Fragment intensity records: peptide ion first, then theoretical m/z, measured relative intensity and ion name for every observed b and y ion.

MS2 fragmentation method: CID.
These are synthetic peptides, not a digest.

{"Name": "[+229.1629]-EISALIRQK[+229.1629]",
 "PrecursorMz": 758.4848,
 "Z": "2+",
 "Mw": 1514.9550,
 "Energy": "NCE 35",
 "peakList": {"579.3820": [100, "y8++"],"1044.6727": [78, "y7+"],"1157.7567": [71, "y8+"],"359.2128": [64, "b1+"],"743.4501": [59, "b5+"],"472.2969": [37, "b2+"],"504.3343": [33, "y2+"],"630.3660": [33, "b4+"],"856.5341": [33, "b6+"],"1140.6938": [33, "b8+"],"660.4354": [31, "y3+"],"886.6036": [28, "y5+"],"957.6407": [28, "y6+"],"1012.6353": [27, "b7+"],"376.2757": [26, "y1+"],"559.3289": [26, "b3+"],"570.8505": [24, "b8++"],"773.5195": [24, "y4+"],"506.8213": [15, "b7++"],"443.8054": [13, "y5++"],"522.8400": [6, "y7++"],"479.3240": [5, "y6++"],"387.2634": [1, "y4++"]}}

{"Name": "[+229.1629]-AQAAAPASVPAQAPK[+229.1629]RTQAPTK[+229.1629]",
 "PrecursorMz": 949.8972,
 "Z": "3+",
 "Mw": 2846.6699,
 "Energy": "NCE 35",
 "peakList": {"1103.6572": [100, "y17++"],"926.5621": [43, "y13++"],"642.3773": [37, "b5+"],"571.3401": [26, "b4+"],"1174.6943": [23, "y19++"],"1210.2129": [21, "y20++"],"500.3030": [19, "b3+"],"1139.1758": [19, "y18++"],"429.2659": [15, "b2+"],"897.4991": [14, "b8+"],"1274.2422": [14, "y21++"],"574.3762": [10, "y3+"],"742.9693": [9, "y9++"],"996.5676": [8, "b9+"],"1019.6123": [8, "y15++"],"1102.1392": [8, "b18++"],"1137.6577": [8, "b19++"],"778.4879": [7, "y10++"],"1484.9313": [7, "y9+"],"976.0963": [6, "y14++"],"645.4133": [5, "y4+"],"1852.1169": [5, "y13+"],"301.2073": [4, "b1+"],"376.2757": [4, "y1+"],"810.4671": [4, "b7+"],"874.5195": [4, "y6+"],"773.4719": [3, "y5+"],"842.5172": [3, "y11++"],"987.5861": [3, "b16++"],"909.5355": [2, "b15++"],"1030.6206": [2, "y7+"],"1055.1309": [2, "y16++"],"1093.6204": [2, "b10+"],"1236.7080": [2, "b21++"],"1292.7161": [2, "b12+"],"1363.7532": [2, "b13+"],"1555.9684": [2, "y10+"],"739.4300": [1, "b6+"],"878.0357": [1, "y12++"]}}

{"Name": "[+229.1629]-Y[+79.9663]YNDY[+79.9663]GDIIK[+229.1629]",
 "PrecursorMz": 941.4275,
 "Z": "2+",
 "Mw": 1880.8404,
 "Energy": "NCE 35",
 "peakList": {"865.3331": [100, "b4+"],"602.4438": [88, "y3+"],"1280.4111": [78, "b7+"],"376.2757": [72, "y1+"],"1017.5219": [65, "y6+"],"1506.5792": [55, "b9+"],"489.3598": [31, "y2+"],"473.1999": [29, "b1+"],"1393.4952": [26, "b8+"],"750.3062": [25, "b3+"],"1409.6552": [24, "y9+"],"774.4922": [17, "y5+"],"1132.5488": [15, "y7+"],"1246.5918": [15, "y8+"],"636.2632": [14, "b2+"],"1108.3627": [10, "b5+"],"717.4708": [8, "y4+"],"1165.3842": [8, "b6+"],"705.3312": [1, "y9++"]}}

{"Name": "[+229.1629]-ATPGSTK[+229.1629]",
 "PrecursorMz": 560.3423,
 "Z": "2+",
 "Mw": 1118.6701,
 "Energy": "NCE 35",
 "peakList": {"718.4297": [100, "y5+"],"402.2550": [65, "b2+"],"376.2757": [55, "y1+"],"301.2073": [28, "b1+"],"819.4774": [27, "y6+"],"477.3234": [10, "y2+"],"744.4089": [7, "b6+"],"410.2423": [6, "y6++"],"621.3769": [6, "y4+"],"643.3613": [6, "b5+"],"359.7185": [4, "y5++"],"499.3078": [3, "b3+"],"564.3555": [2, "y3+"]}}

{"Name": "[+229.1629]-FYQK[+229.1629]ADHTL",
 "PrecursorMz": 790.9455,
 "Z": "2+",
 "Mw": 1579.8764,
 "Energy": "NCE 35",
 "peakList": {"606.3448": [100, "b6++"],"674.8743": [23, "b7++"],"1211.6825": [15, "b6+"],"725.3982": [12, "b8++"],"668.3605": [3, "b3+"],"1204.6523": [3, "y8+"],"370.2085": [2, "y3+"],"377.2386": [2, "b1+"],"513.3129": [2, "b4++"],"540.3019": [2, "b2+"],"548.8314": [2, "b5++"],"913.5305": [2, "y6+"],"1025.6184": [2, "b4+"],"1096.6555": [2, "b5+"],"556.2725": [1, "y5+"]}}

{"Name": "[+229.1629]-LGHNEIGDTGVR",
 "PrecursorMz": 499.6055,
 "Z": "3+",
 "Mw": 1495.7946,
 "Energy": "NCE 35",
 "peakList": {"390.7137": [100, "b5++"],"604.3049": [54, "y6+"],"326.1924": [33, "b4++"],"447.2558": [32, "b6++"],"717.3890": [30, "y7+"],"533.2800": [26, "b8++"],"432.2565": [24, "y4+"],"537.3347": [20, "b3+"],"269.1710": [8, "b3++"],"400.2757": [5, "b2+"],"547.2834": [5, "y5+"],"846.4316": [5, "y8+"],"475.7665": [4, "b7++"],"331.2088": [2, "y3+"],"612.3145": [2, "b10++"],"780.4202": [2, "b5+"],"343.2543": [1, "b1+"],"651.3776": [1, "b4+"],"960.4745": [1, "y9+"]}}